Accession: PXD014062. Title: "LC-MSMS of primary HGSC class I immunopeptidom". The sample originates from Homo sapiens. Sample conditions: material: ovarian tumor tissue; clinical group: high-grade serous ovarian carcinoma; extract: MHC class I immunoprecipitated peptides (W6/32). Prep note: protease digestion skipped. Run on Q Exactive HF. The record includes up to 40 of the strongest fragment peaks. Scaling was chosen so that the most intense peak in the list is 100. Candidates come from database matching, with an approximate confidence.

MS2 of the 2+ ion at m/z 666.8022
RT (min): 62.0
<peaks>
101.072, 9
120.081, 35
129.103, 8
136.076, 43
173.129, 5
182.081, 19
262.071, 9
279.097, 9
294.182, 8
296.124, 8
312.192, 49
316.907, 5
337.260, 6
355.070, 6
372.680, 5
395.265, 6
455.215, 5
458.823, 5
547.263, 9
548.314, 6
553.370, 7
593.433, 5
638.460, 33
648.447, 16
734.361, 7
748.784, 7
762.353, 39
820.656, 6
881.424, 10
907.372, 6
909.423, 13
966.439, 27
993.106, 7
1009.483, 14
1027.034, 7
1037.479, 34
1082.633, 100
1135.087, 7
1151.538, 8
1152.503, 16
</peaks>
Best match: RQFDGSAFGANY
Estimated probability: 0.99
Calculated mass: 1331.5895 Da
Error: +0.3 ppm
Intensity explained: 45%
Bond coverage: 6 of 11
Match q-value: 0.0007
Protein: CREB-regulated transcription coactivator 3 (CRTC3, Q6UUV7)
Organism: Homo sapiens
Measured neutral mass: 1331.590 Da
Order taken from the database: R1-D4, G5-A7
Identified fragments: 101.072 [imm. Q]; 120.081 [imm. F]; 136.076 [imm. Y]; 182.081 [y1]; 279.097 [y2-17]; 296.124 [y2]; 455.215 [b8^2]; 547.263 [b4]; 734.361 [a7]; 762.353 [b7]; 881.424 [a8]; 909.423 [b8]; 966.439 [b9]; 1009.483 [a10]; 1037.479 [b10]